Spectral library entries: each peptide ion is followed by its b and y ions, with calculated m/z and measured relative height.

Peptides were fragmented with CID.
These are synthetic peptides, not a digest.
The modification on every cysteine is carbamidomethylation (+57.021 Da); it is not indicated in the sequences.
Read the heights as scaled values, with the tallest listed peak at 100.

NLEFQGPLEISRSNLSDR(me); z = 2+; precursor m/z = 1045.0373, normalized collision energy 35
[357.1768,5] (b(3))
[391.1936,1] (y(3))
[504.2453,4] (b(4))
[531.2885,3] (y(9)^2)
[595.8098,1] (y(10)^2)
[618.3206,3] (y(5))
[632.3038,6] (b(5))
[689.3253,2] (b(6))
[692.8646,2] (b(12)^2)
[700.8782,9] (y(12)^2)
[705.3526,9] (y(6))
[729.3890,19] (y(13)^2)
[736.3806,2] (b(13)^2)
[786.3781,1] (b(7))
[793.4021,5] (b(14)^2)
[849.9441,4] (b(15)^2)
[866.9525,100] (y(15)^2)
[893.4601,1] (b(16)^2)
[899.4622,2] (b(8))
[931.4738,15] (y(16)^2)
[950.9736,3] (b(17)^2)
[988.0158,9] (y(17)^2)
[1028.5048,30] (b(9))
[1061.5698,4] (y(9))
[1141.5887,2] (b(10))
[1384.7219,20] (b(12))
[1457.7706,1] (y(13))
[1471.7540,1] (b(13))
[1585.7969,3] (b(14))
[1698.8810,4] (b(15))
[1785.9130,2] (b(16))
[1900.9399,60] (b(17))

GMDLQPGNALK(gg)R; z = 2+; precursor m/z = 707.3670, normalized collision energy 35
[304.0962,10] (b(3))
[417.2568,11] (y(2))
[435.2512,3] (y(7)^2)
[530.3409,3] (y(3))
[545.2388,14] (b(5))
[555.8226,2] (y(9)^2)
[601.3780,4] (y(4))
[613.3360,4] (y(10)^2)
[642.2916,1] (b(6))
[678.8563,1] (y(11)^2)
[699.3130,4] (b(7))
[715.4210,1] (y(5))
[772.4424,3] (y(6))
[813.3560,1] (b(8))
[869.4952,100] (y(7))
[997.5538,8] (y(8))
[1239.6150,2] (b(11))

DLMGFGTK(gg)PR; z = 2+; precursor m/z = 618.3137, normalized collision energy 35
[175.1190,1] (y(1))
[229.1183,14] (b(2))
[272.1717,41] (y(2))
[336.6930,3] (y(5)^2)
[360.1588,9] (b(3))
[410.2272,4] (y(6)^2)
[417.1802,16] (b(4))
[438.7379,12] (y(7)^2)
[482.7315,18] (b(8)^2)
[504.2582,92] (y(8)^2)
[514.3096,32] (y(3))
[531.2579,16] (b(9)^2)
[560.8002,19] (y(9)^2)
[564.2487,31] (b(5))
[672.3787,100] (y(5))
[722.3178,9] (b(7))
[819.4471,28] (y(6))
[876.4686,77] (y(7))
[964.4557,34] (b(8))
[1007.5091,11] (y(8))
[1061.5084,2] (b(9))

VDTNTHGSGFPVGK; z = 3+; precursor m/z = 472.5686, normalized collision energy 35
[215.1026,9] (b(2))
[400.2554,3] (y(4))
[493.7563,3] (y(10)^2)
[550.7778,6] (y(11)^2)
[601.3016,100] (y(12)^2)
[604.3453,1] (y(6))
[658.8151,56] (y(13)^2)
[748.3988,2] (y(8))

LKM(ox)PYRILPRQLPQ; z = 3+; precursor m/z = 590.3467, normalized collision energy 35
[242.1863,9] (b(2))
[244.1292,4] (y(2))
[325.1725,3] (b(5)^2)
[389.2217,5] (b(3))
[426.2585,2] (y(7)^2)
[459.7651,2] (b(7)^2)
[516.3071,9] (b(8)^2)
[642.3828,2] (y(10)^2)
[690.9092,47] (y(11)^2)
[706.9134,2] (b(11)^2)
[738.4257,16] (y(6))
[763.4554,13] (b(12)^2)
[764.4269,100] (y(12)^2)
[828.4744,2] (y(13)^2)

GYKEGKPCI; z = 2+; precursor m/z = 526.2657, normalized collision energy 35
[221.0921,3] (b(2))
[239.6185,1] (b(4)^2)
[292.1326,5] (y(2))
[349.1870,9] (b(3))
[389.1853,37] (y(3))
[416.2233,85] (y(7)^2)
[460.7184,20] (b(8)^2)
[478.2296,24] (b(4))
[497.7549,15] (y(8)^2)
[517.2803,100] (y(4))
[535.2511,4] (b(5))
[574.3018,44] (y(5))
[663.3461,20] (b(6))
[703.3444,61] (y(6))
[760.3988,2] (b(7))
[831.4393,14] (y(7))

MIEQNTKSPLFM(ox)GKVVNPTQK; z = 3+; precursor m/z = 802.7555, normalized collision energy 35
[374.1744,2] (b(3))
[457.2769,1] (y(8)^2)
[473.2718,5] (y(4))
[485.7876,1] (y(9)^2)
[502.2330,1] (b(4))
[559.3054,2] (y(10)^2)
[571.7974,2] (b(10)^2)
[587.3148,5] (y(5))
[616.2759,2] (b(5))
[632.8395,4] (y(11)^2)
[645.3315,3] (b(11)^2)
[686.3832,7] (y(6))
[689.3816,3] (y(12)^2)
[717.3236,4] (b(6))
[718.8492,4] (b(12)^2)
[737.9080,12] (y(13)^2)
[747.3600,2] (b(13)^2)
[781.4240,100] (y(14)^2)
[785.4516,16] (y(7))
[845.4186,7] (b(7))
[860.9417,5] (b(15)^2)
[895.9953,8] (y(16)^2)
[910.4759,4] (b(16)^2)
[913.5466,3] (y(8))
[932.4506,3] (b(8))
[953.0168,11] (y(17)^2)
[967.4974,8] (b(17)^2)
[970.5680,8] (y(9))
[1016.0237,1] (b(18)^2)
[1017.0460,6] (y(18)^2)
[1066.5476,5] (b(19)^2)
[1081.5674,14] (y(19)^2)
[1117.6034,3] (y(10))
[1130.5769,5] (b(20)^2)
[1142.5874,3] (b(10))
[1289.6559,2] (b(11))

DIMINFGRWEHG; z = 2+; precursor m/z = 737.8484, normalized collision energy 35
[213.0982,5] (y(2))
[229.1183,5] (b(2))
[342.1408,4] (y(3))
[360.1588,13] (b(3))
[444.7092,4] (y(7)^2)
[473.2428,5] (b(4))
[474.2420,6] (b(8)^2)
[501.7307,4] (y(8)^2)
[528.2201,7] (y(4))
[558.2727,19] (y(9)^2)
[567.2817,3] (b(9)^2)
[587.2858,5] (b(5))
[623.7929,39] (y(10)^2)
[631.8030,5] (b(10)^2)
[680.3350,50] (y(11)^2)
[684.3212,14] (y(5))
[700.3324,100] (b(11)^2)
[791.3756,3] (b(7))
[888.4111,19] (y(7))
[947.4767,9] (b(8))
[1002.4540,40] (y(8))
[1115.5381,10] (y(9))
[1133.5560,8] (b(9))
[1246.5786,5] (y(10))
[1262.5986,33] (b(10))

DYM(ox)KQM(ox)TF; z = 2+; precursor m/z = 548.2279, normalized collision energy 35
[166.0863,16] (y(1))
[267.1339,36] (y(2))
[279.0975,21] (b(2))
[409.1828,18] (y(6)^2)
[414.1693,7] (y(3))
[415.1646,43] (b(6)^2)
[426.1329,20] (b(3))
[465.6884,100] (b(7)^2)
[490.7144,16] (y(7)^2)
[542.2279,9] (y(4))
[554.2279,4] (b(4))
[670.3229,41] (y(5))
[682.2865,7] (b(5))
[817.3583,48] (y(6))
[829.3219,39] (b(6))
[930.3696,34] (b(7))

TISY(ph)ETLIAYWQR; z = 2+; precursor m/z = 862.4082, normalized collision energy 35
[303.1775,3] (y(2))
[489.2568,25] (y(3))
[545.2007,1] (b(4))
[652.3202,39] (y(4))
[674.2433,6] (b(5))
[711.8263,1] (y(10)^2)
[723.3573,100] (y(5))
[755.3423,12] (y(11)^2)
[775.2910,6] (b(6))
[811.8843,3] (y(12)^2)
[836.4413,47] (y(6))
[888.3751,10] (b(7))
[949.5254,9] (y(7))
[1001.4591,27] (b(8))
[1050.5731,8] (y(8))
[1072.4962,15] (b(9))
[1179.6157,5] (y(9))
[1235.5596,13] (b(10))
[1421.6389,3] (b(11))
[1422.6454,4] (y(10))
[1509.6774,5] (y(11))
[1549.6974,3] (b(12))

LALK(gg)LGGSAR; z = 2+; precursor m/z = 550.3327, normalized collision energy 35
[175.1190,3] (y(1))
[185.1284,5] (b(2))
[246.1561,3] (y(2))
[298.2125,3] (b(3))
[333.1881,5] (y(3))
[355.7316,12] (b(6)^2)
[384.2423,1] (b(7)^2)
[390.2096,14] (y(4))
[401.7301,19] (y(7)^2)
[427.7584,3] (b(8)^2)
[447.2310,66] (y(5))
[458.2722,100] (y(8)^2)
[463.2769,1] (b(9)^2)
[493.7907,26] (y(9)^2)
[540.3504,32] (b(4))
[560.3151,69] (y(6))
[653.4344,35] (b(5))
[710.4559,9] (b(6))
[767.4774,4] (b(7))
[802.4530,22] (y(7))
[854.5094,2] (b(8))
[915.5370,10] (y(8))
[925.5466,4] (b(9))
[986.5742,1] (y(9))

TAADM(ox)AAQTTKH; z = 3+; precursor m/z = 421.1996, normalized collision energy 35
[173.0921,10] (b(2))
[244.1292,1] (b(3))
[343.1850,11] (y(6)^2)
[378.7036,2] (y(7)^2)
[385.2194,3] (y(3))
[452.2213,4] (y(8)^2)
[486.2671,2] (y(4))
[506.1915,1] (b(5))
[509.7347,9] (y(9)^2)
[545.2533,100] (y(10)^2)
[577.2286,2] (b(6))
[580.7719,16] (y(11)^2)
[614.3256,1] (y(5))

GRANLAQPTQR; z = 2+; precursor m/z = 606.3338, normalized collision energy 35
[175.1190,5] (y(1))
[214.1299,6] (b(2))
[285.1670,3] (b(3))
[292.1692,1] (b(6)^2)
[303.1775,4] (y(2))
[356.1985,1] (b(7)^2)
[399.2099,5] (b(4))
[404.2252,3] (y(3))
[407.2325,2] (y(7)^2)
[455.2487,2] (b(9)^2)
[464.2540,1] (y(8)^2)
[501.2780,69] (y(4))
[512.2939,9] (b(5))
[519.2780,1] (b(10)^2)
[577.8231,10] (y(10)^2)
[583.3311,22] (b(6))
[629.3365,20] (y(5))
[700.3737,51] (y(6))
[711.3896,100] (b(7))
[808.4424,1] (b(8))
[813.4577,16] (y(7))
[909.4901,11] (b(9))
[927.5007,19] (y(8))
[998.5378,37] (y(9))
[1037.5487,26] (b(10))